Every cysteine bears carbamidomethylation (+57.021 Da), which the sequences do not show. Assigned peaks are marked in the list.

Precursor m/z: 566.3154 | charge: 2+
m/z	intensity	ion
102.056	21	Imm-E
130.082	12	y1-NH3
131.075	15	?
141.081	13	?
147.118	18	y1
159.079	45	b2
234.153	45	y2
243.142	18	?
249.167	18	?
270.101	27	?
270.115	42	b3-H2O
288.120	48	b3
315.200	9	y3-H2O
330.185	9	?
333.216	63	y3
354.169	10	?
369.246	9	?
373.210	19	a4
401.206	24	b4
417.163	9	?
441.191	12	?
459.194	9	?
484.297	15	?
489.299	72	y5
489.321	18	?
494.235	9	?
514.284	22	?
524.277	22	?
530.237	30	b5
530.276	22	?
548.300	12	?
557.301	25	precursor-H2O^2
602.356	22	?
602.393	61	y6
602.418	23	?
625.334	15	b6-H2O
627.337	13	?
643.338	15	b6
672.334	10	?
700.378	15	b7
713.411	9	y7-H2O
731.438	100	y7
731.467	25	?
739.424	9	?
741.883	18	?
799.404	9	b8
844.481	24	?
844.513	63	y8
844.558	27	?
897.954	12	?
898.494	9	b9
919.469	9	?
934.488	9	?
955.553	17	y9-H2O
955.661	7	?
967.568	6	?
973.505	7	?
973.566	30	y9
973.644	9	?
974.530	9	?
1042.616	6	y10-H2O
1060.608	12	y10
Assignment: ASELEIGVVSK
Reliability: 99%
Modifications: none; Intensity explained: 62%; Bonds covered: 10 of 10; Observed mass: 1130.616 Da

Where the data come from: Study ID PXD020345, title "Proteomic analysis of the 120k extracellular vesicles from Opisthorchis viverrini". Sampled organism(s): Opisthorchis viverrini. Conditions of this sample: material: 120k extracellular vesicles from adult worm excretory/secretory products; medium: RPMI 1640 with 1% glucose; extract: intravesicular cargo proteins (sonication release); fraction: gel slice 5. For digestion, trypsin was used. Instrument | TripleTOF 6600.